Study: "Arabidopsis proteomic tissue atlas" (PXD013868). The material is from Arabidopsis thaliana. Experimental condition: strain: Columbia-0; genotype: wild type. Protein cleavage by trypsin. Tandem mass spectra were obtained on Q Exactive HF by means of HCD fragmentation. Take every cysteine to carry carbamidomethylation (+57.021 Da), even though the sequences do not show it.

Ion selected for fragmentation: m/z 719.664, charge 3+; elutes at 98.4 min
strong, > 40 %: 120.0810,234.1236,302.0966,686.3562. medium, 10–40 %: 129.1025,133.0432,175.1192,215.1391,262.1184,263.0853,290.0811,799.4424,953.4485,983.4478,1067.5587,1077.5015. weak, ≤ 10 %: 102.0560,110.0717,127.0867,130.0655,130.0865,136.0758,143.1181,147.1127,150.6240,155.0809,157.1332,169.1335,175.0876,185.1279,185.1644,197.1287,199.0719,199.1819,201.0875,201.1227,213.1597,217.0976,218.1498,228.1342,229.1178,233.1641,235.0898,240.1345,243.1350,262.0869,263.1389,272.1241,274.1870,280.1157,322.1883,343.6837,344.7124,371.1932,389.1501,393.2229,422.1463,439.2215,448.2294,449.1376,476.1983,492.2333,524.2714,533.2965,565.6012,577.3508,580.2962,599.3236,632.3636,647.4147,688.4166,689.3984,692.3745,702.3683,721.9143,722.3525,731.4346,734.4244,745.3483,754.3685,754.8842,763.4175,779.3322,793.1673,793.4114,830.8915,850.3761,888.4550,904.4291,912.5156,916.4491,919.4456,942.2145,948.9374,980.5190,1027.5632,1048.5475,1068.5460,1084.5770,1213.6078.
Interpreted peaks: 175.1192 (y1 +R) | 274.1870 (y2 +V) | 599.3236 (y5 +STH) | 686.3562 (y6 +S) | 343.6837 (y6++) | 799.4424 (y7 +L) | 912.5156 (y8 +L) | 1027.5632 (y9 +D) | 1084.5770 (y10 +G) | 1213.6078 (y11 +E) | 754.3685 (y13++ +FM[Oxidation]) | 262.1184 (b2 +NF) | 422.1463 (b3 +C) | 1067.5587 (y10-NH3) | 745.3483 (y13-H2O++) | 779.3322 (b6-H2O) | 234.1236 (a2) | 302.0966 (int(EGD)) | 389.1501 (int(CEV)) | 102.0560 (Imm-E) | 110.0717 (Imm-H) | 120.0810 (Imm-F) | 133.0432 (Imm-C(cam))
Leading candidate: NFCEVFM[Oxidation]EGDLLSSTHVR - very high, 99%
Mods: oxidation on M7; Calculated monoisotopic mass: 2155.9667 Da; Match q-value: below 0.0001; Precursor neutral mass: 2155.970 Da; Order taken from the database: N1-F2, E4-V5, F6-M7, S14-H16